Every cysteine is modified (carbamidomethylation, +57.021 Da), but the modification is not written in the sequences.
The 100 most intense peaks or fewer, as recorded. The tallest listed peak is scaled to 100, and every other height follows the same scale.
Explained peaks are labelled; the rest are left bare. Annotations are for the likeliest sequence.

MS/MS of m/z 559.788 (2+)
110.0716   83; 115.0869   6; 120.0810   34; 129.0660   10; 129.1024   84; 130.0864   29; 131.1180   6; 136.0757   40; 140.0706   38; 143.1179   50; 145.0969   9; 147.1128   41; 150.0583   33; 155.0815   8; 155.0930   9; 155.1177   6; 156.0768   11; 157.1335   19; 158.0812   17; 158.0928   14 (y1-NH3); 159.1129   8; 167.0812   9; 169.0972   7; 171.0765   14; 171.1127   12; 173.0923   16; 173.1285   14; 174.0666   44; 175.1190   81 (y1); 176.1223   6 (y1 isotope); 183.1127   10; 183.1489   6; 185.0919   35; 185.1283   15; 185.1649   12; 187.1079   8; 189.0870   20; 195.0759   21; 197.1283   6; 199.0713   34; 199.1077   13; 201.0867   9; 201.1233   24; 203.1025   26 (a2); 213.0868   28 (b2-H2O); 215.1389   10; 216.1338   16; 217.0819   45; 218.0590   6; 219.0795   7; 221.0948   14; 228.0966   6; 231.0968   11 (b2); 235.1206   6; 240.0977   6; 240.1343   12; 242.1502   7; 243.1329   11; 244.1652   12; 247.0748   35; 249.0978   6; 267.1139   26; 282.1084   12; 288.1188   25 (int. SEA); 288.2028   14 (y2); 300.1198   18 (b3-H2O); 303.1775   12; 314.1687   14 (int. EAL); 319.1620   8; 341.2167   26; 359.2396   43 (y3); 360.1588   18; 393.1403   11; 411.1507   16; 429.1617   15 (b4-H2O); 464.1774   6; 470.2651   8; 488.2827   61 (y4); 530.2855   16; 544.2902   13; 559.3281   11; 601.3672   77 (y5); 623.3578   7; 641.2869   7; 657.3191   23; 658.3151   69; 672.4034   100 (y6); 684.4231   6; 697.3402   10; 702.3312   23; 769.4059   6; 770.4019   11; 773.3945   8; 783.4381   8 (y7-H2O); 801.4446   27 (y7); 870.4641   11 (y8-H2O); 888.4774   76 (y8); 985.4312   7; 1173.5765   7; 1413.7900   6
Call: ETSEALEALR
Match probability: 0.99
Other candidates: none close
Mods: none
Molecular formula: C46H79N13O19
Calculated monoisotopic mass: 1117.5615 Da
Bond coverage: 8 of 9
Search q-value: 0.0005
Observed mass: 1117.561 Da
Residues whose order the peaks leave open: E1-T2

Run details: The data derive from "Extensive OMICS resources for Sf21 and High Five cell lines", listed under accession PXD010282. The study's record names Spodoptera frugiperda and Trichoplusia ni. Recorded for this sample: strain: Sf21; material: cells; extract: tryptic peptides, high pH reversed-phase prefractionated; method: MaxQuant Andromeda peak list, HCD FTMS. The peptides result from digestion with trypsin. These are deconvoluted peaks, so an ion of higher charge, the precursor included, can appear at its 1+ m/z.